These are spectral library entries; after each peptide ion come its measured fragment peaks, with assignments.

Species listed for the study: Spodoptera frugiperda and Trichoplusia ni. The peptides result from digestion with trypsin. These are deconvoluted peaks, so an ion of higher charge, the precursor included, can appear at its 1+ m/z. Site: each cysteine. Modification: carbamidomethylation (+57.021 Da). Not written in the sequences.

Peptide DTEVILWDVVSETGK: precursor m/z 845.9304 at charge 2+
129.103=7 (y1-H2O)
142.494=6
178.235=37
179.914=8
199.071=32 (b2-H2O)
201.143=7
213.089=8
225.209=8
229.118=10 (internal EV)
295.453=9
304.051=7
305.183=13 (y3)
328.116=71 (b3-H2O)
328.154=9
330.163=8
336.246=9
346.124=100 (b3)
415.198=15 (internal LWD)
417.198=13 (y4-NH3)
434.227=15 (y4)
445.194=67 (b4)
491.255=8
512.258=8
521.257=46 (y5)
558.278=14 (b5)
620.321=29 (y6)
692.033=8
834.420=55 (y8)
1020.503=88 (y9)
1133.602=50 (y10)
1134.591=41
1246.674=63 (y11)
1282.698=9
1635.240=11
1658.950=9
Certainty: firm, 99%

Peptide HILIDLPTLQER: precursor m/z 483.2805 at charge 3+
120.081=7
158.092=3 (y1-NH3)
162.251=3
171.114=6
175.120=6 (y1)
179.205=3
202.373=3
206.471=4
223.156=28 (a2)
235.116=4
246.290=3
251.150=31 (b2)
342.145=19
346.224=12 (b3-H2O)
364.236=16 (b3)
366.178=4
370.140=17
432.221=14 (y3)
477.324=7 (b4)
479.260=4
545.309=26 (y4)
547.418=4
587.013=4
592.347=92 (b5)
646.352=53 (y5)
656.337=19
669.061=4
683.910=3
705.432=19 (b6)
725.392=45 (y6-H2O)
743.407=100 (y6)
781.386=5
855.295=4
1122.805=4
Certainty: firm, 99%